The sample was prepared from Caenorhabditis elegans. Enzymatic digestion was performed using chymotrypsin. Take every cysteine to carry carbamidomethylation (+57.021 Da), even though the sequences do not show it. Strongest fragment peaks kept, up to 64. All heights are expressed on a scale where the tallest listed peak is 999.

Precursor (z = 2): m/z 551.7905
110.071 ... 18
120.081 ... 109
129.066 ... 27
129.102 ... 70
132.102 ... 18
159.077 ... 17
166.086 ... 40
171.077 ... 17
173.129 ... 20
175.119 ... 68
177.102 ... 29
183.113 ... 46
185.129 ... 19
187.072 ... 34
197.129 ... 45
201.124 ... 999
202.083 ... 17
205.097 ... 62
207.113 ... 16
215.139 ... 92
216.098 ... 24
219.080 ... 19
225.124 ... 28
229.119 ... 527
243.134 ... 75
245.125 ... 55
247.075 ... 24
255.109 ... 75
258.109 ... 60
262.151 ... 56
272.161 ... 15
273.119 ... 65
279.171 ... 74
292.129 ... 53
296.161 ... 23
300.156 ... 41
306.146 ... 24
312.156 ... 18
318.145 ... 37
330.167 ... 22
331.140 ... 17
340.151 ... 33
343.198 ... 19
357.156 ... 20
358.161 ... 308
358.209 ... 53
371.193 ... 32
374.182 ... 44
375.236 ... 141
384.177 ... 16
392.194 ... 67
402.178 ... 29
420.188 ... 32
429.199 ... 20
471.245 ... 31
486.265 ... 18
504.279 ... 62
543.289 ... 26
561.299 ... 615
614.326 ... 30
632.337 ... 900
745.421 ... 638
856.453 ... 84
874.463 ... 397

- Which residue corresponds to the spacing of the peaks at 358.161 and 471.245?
  The match is leucine or isoleucine (L/I): gap 113.084, residue mass 113.084.

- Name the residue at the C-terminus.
  The residue is arginine (R).

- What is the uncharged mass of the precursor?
  1101.566 Da, the result of (m/z minus 1.00728) times 2.

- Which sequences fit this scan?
  - DLELAGEISR (prob. 99%)

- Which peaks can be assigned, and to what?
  {"129.066": "int. AG", "159.077": "int. GE-CO", "175.119": "y1", "185.129": "int. LA", "187.072": "int. GE", "201.124": "a2", "215.139": "int. LE-CO", "225.124": "int. LE-H2O", "229.119": "b2", "243.134": "int. LE", "245.125": "y2-NH3", "258.109": "int. AGE", "262.151": "y2", "300.156": "int. GEI", "330.167": "a3", "340.151": "b3-H2O", "358.161": "b3", "358.209": "y3-NH3", "371.193": "int. ELAG", "375.236": "y3", "471.245": "b4", "486.265": "y4-H2O", "504.279": "y4", "543.289": "y5-H2O", "561.299": "y5", "614.326": "y6-H2O", "632.337": "y6", "745.421": "y7", "856.453": "y8-H2O", "874.463": "y8"}

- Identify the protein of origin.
  Ribosome biogenesis protein WDR12 homolog (wdr-12, P91343), residues 308 to 317.

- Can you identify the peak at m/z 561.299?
  You are looking at y5 at m/z 561.299, which corresponds to the last 5 residues (GEISR), charge 1+.

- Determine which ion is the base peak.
  The identity of the m/z 201.124 peak is a2: the first 2 residues (DL), charge 1+, minus CO.

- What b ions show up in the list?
  b2, b3 and b4.